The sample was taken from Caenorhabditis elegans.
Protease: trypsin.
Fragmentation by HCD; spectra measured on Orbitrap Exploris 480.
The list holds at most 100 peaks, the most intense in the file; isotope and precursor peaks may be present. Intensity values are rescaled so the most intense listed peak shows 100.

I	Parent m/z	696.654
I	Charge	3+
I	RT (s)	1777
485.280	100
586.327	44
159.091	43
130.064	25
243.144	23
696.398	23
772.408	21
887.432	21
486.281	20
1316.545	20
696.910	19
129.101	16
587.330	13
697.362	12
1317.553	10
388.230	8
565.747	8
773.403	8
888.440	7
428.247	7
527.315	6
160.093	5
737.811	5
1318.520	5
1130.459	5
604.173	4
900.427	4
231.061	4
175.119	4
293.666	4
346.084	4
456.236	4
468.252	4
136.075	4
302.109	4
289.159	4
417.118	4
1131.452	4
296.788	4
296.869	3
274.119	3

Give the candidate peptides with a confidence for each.
VKEAVEEDDDADWTPVNR
Confidence in the match: confident, 98%

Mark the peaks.
159.091 -> imm. W; 160.093 -> imm. W M+1; 175.119 -> y1; 231.061 -> DD internal; 243.144 -> y4++; 274.119 -> DW-CO internal; 289.159 -> y2; 293.666 -> y5++; 302.109 -> DW internal; 346.084 -> DDD internal; 388.230 -> y3; 428.247 -> b4; 468.252 -> y4-NH3; 485.280 -> y4; 486.281 -> y4 M+1; 527.315 -> b5; 565.747 -> b10++; 586.327 -> y5; 587.330 -> y5 M+1; 772.408 -> y6; 887.432 -> y7; 888.440 -> y7 M+1; 900.427 -> b8; 1316.545 -> b12; 1317.553 -> b12 M+1